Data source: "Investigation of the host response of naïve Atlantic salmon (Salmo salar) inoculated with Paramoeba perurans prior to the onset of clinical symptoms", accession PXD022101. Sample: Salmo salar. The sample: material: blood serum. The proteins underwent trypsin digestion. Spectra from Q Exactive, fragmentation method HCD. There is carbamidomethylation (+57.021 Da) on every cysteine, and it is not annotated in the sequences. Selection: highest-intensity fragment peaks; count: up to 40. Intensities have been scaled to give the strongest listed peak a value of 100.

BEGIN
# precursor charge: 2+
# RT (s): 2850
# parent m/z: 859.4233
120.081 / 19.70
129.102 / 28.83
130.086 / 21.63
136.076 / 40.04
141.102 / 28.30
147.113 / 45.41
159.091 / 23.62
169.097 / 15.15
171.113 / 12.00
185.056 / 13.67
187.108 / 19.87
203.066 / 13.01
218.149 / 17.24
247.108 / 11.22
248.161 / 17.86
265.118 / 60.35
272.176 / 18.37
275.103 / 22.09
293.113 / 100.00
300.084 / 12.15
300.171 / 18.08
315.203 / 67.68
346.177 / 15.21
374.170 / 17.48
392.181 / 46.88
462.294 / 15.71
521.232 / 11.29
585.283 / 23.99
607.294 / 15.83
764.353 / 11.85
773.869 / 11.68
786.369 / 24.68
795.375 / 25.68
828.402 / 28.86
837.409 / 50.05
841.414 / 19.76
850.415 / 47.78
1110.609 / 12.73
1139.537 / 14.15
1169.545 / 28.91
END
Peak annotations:
| m/z | ion |
|---|---|
| 147.113 | y1 +K |
| 218.149 | y2 +A |
| 315.203 | y3 +P |
| 607.294 | y11 2+ |
| 293.113 | b2 +EY |
| 392.181 | b3 +V |
| 129.102 | y1-H2O |
| 130.086 | y1-NH3 |
| 275.103 | b2-H2O |
| 374.170 | b3-H2O |
| 265.118 | a2 |
| 850.415 | prec-H2O 2+ |
| 141.102 | int PA-CO |
| 169.097 | int PA |
| 187.108 | int VS |
| 120.081 | Imm-F |
| 136.076 | Imm-Y |
Candidates:
1. EYVLPSFEVSLTPAK with a potassium ion in place of a proton (+37.956 Da) (unlocalised) [40%]
2. something else [60%]
Measured neutral mass: 1716.832 Da